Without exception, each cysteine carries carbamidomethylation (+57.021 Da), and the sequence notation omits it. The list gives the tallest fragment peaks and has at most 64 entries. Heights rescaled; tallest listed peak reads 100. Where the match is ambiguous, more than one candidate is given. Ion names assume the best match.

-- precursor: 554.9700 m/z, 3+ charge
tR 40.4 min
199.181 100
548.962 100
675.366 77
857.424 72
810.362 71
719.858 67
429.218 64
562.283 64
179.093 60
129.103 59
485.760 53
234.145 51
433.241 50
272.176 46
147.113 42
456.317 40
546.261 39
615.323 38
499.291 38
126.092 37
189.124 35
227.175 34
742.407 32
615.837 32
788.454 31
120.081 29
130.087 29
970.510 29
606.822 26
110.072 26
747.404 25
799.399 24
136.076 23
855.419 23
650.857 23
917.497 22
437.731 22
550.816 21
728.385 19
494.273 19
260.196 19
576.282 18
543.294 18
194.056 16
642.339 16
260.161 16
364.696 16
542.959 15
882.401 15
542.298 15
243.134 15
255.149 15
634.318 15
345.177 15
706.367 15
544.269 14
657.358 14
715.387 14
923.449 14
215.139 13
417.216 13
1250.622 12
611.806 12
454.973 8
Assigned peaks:
147.11 y1 +K
234.15 y2 +S
433.24 y4 +AQ
675.37 y6 +LE
788.45 y7 +L
917.50 y8 +E
742.41 y13(2+)
562.28 b4
615.84 b10(2+)
715.39 b12(2+) +AQ
129.10 y1-H2O
130.09 y1-NH3
345.18 y3-NH3
657.36 y6-H2O
544.27 b4-H2O
728.39 b6-H2O
364.70 b6-H2O(2+)
857.42 b7-H2O
429.22 b7-H2O(2+)
970.51 b8-H2O
485.76 b8-H2O(2+)
542.30 b9-H2O(2+)
606.82 b10-H2O(2+)
642.34 b11-H2O(2+)
706.37 b12-H2O(2+)
548.96 precursor-H2O(3+)
199.18 int. LL-CO
215.14 int. LE-CO
227.18 int. LL
243.13 int. LE
110.07 imm(H)
Rank 1: (+42.01)-HRPEALELLEAQSK (probable)
Modified residues: acetylation on the N-terminus; Calculated monoisotopic mass: 1661.8737 Da; Precursor error: +8.7 ppm; Explained intensity: 57%; Cleavages seen: 8 of 13; Protein match: Kv channel-interacting protein 4 (KCNIP4, Q6PIL6); Protein positions: 68-81; Taxon: Homo sapiens; Residues whose order the peaks leave open: R2-E4, A5-L6, L9-E10, A11-Q12

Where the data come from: The sample was sourced from Homo sapiens. Digestion enzyme: trypsin. Tandem mass spectra were obtained by HCD.